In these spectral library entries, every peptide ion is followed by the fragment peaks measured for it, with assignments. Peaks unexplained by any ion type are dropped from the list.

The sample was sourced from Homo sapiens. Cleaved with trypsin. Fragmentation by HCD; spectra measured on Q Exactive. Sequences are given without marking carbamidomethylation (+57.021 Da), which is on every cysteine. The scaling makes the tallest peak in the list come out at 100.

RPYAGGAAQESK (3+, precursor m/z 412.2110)
101.071, 16 imm(Q)
102.055, 6 imm(E)
112.087, 5 imm(R-NH3)
115.087, 11 int AA-CO
129.066, 10 int AG
129.102, 59 y1-H2O+
130.086, 19 y1-NH3+
136.076, 28 imm(Y)
143.081, 6 int AA
147.113, 27 y1+
186.087, 7 int AGG
200.103, 19 int AQ
216.134, 7 y2-H2O+
234.145, 39 y2+
237.135, 6 b2-NH3+
240.098, 5 int QE-H2O
254.161, 31 b2+
258.109, 6 int QE
273.146, 10 b5++
281.645, 5 y5++
301.656, 7 b6++
329.145, 6 int AQE
345.177, 32 y3-H2O+
363.187, 20 y3+
389.230, 7 a3+
399.212, 8 b3-H2O+
417.224, 62 b3+
460.267, 24 a4+
473.235, 18 y4-H2O+
474.217, 35 y4-NH3+
488.261, 26 b4+
491.245, 28 y4+
517.287, 10 a5+
545.285, 29 b5+
562.282, 75 y5+
574.309, 24 a6+
602.304, 100 b6+
633.319, 16 y6+
645.345, 34 a7+
673.341, 44 b7+
690.340, 16 y7+
716.385, 6 a8+
744.379, 5 b8+
747.362, 22 y8+
Posterior probability: 0.99

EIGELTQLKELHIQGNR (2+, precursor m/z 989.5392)
175.119, 23 y1+
187.071, 20 int GE
215.139, 19 a2+
243.134, 13 b2+
300.155, 17 b3+
343.197, 10 int LTQ
346.183, 22 y3+
411.186, 13 b4-H2O+
429.198, 18 b4+
474.241, 38 y4+
587.324, 29 y5+
625.317, 15 b6-H2O+
718.900, 19 y12++
724.383, 45 y6+
753.378, 8 b7-H2O+
771.388, 7 b7+
775.442, 25 y13++
837.467, 42 y7+
866.463, 7 b8-H2O+
868.474, 32 y15++
925.019, 8 y16++
949.475, 11 y8-NH3+
966.510, 63 y8+
980.532, 74 p-H2O++
981.033, 100 p-NH3++
1094.604, 72 y9+
1141.611, 14 b10+
1207.688, 41 y10+
1254.698, 9 b11+
1318.722, 8 y11-NH3+
1335.752, 27 y11+
1391.755, 10 b12+
1436.790, 38 y12+
1504.840, 9 b13+
1505.850, 10 b13+ M+1
1549.882, 12 y13+
Posterior probability: 0.99